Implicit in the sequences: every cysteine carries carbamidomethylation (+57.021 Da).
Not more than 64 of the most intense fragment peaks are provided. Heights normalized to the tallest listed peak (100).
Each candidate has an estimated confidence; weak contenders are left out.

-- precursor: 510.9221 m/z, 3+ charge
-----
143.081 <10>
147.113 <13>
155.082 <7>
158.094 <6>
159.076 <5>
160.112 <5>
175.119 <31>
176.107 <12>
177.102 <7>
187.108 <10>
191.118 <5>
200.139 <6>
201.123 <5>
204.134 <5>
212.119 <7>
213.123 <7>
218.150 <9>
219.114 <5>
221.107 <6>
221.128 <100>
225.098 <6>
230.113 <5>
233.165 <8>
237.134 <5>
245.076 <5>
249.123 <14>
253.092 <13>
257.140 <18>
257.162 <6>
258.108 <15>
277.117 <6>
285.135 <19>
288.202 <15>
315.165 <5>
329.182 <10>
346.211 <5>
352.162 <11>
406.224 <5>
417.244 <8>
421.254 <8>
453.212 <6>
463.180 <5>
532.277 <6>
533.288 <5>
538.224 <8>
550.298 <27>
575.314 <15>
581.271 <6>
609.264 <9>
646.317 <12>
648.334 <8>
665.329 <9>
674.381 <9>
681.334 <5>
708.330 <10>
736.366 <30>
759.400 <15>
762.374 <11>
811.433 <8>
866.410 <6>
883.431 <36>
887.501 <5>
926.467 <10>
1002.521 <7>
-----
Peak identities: 147.113 y1 +K, 218.150 y2 +A, 346.211 y3 +Q, 575.314 y5 +TQ, 674.381 y6 +V, 811.433 y7 +H, 406.224 y7++, 926.467 y8 +D, 249.123 b2 +TF, 200.139 y2-H2O, 201.123 y2-NH3, 329.182 y3-NH3, 221.128 a2, 258.108 int. AAD, 352.162 int. VDH
ID: TFAADVDHVTQQAK, probability 0.99
Mods: none; Mass error: -1.9 ppm; Intensity explained: 33%; Backbone bonds with an ion: 8 of 13; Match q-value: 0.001; Observed mass: 1529.744 Da

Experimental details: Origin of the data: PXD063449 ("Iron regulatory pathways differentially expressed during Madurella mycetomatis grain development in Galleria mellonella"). The sample was obtained from Madurella mycetomatis. Conditions of this sample: strain: MM55; material: mycelia; treatment: iron limitation; time: 7 days; medium: iron-deplete yeast nitrogen base with glucose and glutamine, pH 6.5; extract: SDS lysate, FASP tryptic digest. Proteins were digested with trypsin. MS instrument: Q Exactive | fragmentation: HCD.